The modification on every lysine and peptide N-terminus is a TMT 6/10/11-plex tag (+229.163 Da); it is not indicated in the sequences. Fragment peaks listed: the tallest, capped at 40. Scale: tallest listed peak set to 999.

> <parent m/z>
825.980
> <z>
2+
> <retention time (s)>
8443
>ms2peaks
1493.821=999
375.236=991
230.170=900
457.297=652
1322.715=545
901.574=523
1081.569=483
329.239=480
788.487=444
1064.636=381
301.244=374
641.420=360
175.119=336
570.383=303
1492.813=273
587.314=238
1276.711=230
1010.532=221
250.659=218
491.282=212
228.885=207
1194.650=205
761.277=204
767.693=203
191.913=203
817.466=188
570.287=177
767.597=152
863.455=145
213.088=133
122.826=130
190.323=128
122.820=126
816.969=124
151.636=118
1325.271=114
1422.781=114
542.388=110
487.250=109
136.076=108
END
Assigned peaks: 175.12: y(1) +R, 375.24: y(3) +IS, 587.31: y(5) +PD, 863.46: y(7) +LY, 1010.53: y(8) +F, 1081.57: y(9) +A, 1194.65: y(10) +I, 1322.72: y(11) +Q, 329.24: b(1) +V, 457.30: b(2) +Q, 570.38: b(3) +I, 641.42: b(4) +A, 788.49: b(5) +F, 901.57: b(6) +L, 1064.64: b(7) +Y, 1276.71: b(9) +PD, 570.29: y(5)-NH3, 301.24: a(1), 542.39: a(3), 816.97: p-H2O(2+), 817.47: p-NH3(2+), 213.09: int PD, 136.08: imm Y, 230.17: whole tag
Proposed sequence: VQIAFLYPDISR
Probability: 99%
Other possibilities: none close
PTMs: only the fixed ones | Calculated monoisotopic mass: 1649.9344 Da | Cleavages seen: 9 of 11 | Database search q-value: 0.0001 | Neutral mass: 1649.945 Da | Residues whose order the peaks leave open: P8-D9, I10-S11

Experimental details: The sample material stems from Lacticaseibacillus rhamnosus. Sample conditions: strain: BS-Pro-8 (KCTC 15876BP); material: bacterial vesicles (extracellular vesicles and cell-derived vesicles, pooled); method: TMT 6-plex, nano-LC C18, Orbitrap Exploris 480; tmt channels: extracellular vesicles and cell-derived vesicles. The proteins underwent trypsin digestion. The fragments were produced by HCD.